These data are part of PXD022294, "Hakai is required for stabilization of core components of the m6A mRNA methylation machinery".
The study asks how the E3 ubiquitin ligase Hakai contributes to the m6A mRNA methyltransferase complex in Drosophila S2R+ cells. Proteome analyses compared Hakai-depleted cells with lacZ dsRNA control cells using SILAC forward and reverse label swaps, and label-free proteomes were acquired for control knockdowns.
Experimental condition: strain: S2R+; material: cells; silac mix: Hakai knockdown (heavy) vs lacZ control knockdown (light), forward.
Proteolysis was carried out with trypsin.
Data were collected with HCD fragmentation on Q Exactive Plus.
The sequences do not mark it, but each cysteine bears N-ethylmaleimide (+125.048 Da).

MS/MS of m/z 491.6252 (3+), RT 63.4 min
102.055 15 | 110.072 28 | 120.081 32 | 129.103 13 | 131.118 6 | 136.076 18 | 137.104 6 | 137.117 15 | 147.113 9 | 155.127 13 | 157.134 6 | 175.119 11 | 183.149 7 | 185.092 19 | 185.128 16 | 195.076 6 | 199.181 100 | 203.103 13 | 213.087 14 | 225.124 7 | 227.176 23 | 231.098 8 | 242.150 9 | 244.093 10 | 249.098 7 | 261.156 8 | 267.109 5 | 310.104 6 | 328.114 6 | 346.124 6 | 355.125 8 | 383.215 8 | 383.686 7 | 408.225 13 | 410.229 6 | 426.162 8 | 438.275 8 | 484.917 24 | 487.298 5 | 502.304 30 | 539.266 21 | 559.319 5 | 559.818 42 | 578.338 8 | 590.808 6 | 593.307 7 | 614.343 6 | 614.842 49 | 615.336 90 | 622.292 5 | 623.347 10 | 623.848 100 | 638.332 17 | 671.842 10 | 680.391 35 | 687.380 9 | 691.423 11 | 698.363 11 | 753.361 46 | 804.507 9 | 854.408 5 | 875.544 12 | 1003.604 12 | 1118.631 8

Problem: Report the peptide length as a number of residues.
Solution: It contains 13 residues.

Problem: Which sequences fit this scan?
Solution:
  IIQDGAALLR(+10.01)QEK(+8.01) (very high)

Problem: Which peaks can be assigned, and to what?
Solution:
155.13: y(1)
578.34: y(4)
691.42: y(5)
804.51: y(6)
875.54: y(7)
438.28: y(7)^2
1003.60: y(9)
502.30: y(9)^2
1118.63: y(10)
559.82: y(10)^2
623.85: y(11)^2
680.39: y(12)^2
227.18: b(2)
137.12: y(1)-H2O
614.84: y(11)-H2O^2
615.34: y(11)-NH3^2
199.18: a(2)
157.13: int AL-CO
185.13: int AL
242.15: int IQ
244.09: int QD
102.06: Imm-E